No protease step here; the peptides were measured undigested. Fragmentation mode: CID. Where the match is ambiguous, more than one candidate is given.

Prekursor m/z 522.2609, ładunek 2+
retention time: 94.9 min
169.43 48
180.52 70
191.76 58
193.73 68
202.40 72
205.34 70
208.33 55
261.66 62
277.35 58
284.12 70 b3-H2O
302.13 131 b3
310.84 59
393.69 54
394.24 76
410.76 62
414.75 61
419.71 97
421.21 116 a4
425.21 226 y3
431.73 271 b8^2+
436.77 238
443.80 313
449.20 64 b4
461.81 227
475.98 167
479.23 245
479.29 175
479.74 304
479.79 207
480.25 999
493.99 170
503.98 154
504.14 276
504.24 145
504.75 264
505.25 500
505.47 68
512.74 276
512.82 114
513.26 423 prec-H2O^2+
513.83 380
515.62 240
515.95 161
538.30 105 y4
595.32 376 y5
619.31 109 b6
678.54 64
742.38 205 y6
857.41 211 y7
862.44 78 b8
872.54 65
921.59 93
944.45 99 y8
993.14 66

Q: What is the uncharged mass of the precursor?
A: Multiplying (m/z − 1.00728) by 2 gives a neutral mass of 1042.507 Da.

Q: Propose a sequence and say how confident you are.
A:
1. VSDFGLSRY | high

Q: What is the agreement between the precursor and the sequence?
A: The calculated m/z comes out at 522.2615, for an error of -1.1 ppm.